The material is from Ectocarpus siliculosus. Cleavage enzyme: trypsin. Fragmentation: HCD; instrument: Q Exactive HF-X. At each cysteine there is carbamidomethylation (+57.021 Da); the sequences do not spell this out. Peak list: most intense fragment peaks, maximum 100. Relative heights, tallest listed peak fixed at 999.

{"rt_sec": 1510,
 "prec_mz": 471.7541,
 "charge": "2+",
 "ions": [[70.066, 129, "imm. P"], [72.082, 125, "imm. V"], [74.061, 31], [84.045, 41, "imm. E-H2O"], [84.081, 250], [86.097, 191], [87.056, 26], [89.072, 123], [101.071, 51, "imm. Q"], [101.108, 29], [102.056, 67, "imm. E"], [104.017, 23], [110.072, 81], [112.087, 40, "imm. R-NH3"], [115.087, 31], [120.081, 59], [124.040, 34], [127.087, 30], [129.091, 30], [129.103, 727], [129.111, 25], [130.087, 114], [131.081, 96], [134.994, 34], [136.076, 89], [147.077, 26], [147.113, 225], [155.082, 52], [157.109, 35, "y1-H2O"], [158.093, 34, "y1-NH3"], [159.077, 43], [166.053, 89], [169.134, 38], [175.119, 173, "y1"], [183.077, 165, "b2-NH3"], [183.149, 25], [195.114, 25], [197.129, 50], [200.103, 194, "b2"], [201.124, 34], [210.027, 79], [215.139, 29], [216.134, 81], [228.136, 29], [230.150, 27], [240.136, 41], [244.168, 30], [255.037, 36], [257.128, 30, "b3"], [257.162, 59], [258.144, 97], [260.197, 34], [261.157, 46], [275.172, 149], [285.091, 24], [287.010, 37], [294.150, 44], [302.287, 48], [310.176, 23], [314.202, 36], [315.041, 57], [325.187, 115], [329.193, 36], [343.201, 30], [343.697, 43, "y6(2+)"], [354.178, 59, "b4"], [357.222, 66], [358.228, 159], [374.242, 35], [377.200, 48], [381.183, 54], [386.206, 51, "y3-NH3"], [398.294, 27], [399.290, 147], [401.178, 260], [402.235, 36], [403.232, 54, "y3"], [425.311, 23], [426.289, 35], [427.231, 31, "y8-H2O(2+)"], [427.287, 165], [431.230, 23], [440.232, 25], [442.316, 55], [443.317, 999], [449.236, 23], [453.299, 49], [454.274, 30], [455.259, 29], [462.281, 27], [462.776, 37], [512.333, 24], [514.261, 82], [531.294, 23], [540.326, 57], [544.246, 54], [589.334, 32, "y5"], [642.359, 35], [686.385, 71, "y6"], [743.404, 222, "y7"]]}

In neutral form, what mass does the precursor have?
Using (m/z − 1.00728) × 2, the mass is 941.494 Da.

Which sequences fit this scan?
AQGPSVVER (almost certain)

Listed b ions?
b2, b3 and b4.

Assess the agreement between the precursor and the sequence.
The calculated m/z comes out at 471.7538, for an error of +0.6 ppm.

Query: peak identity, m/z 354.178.
m/z 354.178 = b4; the first 4 residues (AQGP), charge 1+.